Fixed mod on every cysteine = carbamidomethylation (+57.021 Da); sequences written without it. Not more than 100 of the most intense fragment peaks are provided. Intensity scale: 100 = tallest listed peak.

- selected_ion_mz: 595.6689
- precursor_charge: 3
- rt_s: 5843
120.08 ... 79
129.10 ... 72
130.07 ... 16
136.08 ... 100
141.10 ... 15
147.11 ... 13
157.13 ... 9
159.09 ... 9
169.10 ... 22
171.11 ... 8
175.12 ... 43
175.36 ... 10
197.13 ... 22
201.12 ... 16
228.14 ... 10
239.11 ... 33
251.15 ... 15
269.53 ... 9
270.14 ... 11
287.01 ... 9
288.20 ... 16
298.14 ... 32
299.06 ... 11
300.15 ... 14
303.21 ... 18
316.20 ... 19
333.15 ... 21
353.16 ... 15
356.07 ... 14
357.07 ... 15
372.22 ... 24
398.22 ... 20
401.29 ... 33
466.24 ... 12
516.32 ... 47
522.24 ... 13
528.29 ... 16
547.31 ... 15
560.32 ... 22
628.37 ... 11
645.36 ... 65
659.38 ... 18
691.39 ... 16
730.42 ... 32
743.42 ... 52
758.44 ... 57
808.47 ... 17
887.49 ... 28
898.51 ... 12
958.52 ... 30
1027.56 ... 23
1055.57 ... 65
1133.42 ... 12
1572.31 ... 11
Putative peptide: VKGFQVAPAELEDLLR
Reliability: 98%
Also possible: -
Elemental formula: C81H133N21O24
Cleavages seen: 11 of 15
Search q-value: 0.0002
Observed mass: 1783.985 Da
Annotated peaks:
imm. F: 120.08
y5: 645.36
y9: 1055.57
y6: 758.44
y4: 516.32
y1: 175.12
y3: 401.29
int(PAE): 298.14
b7: 730.42
y8: 958.52
y7: 887.49
b10: 1027.56
b5: 560.32
int(AP): 169.10
int(GFQ): 333.15
b6: 659.38
y2: 288.20
y9^2: 528.29
int(AP-28): 141.10
b9: 898.51
int(VA): 171.11

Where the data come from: The proteins underwent trypsin digestion. Instrument | Q Exactive HF.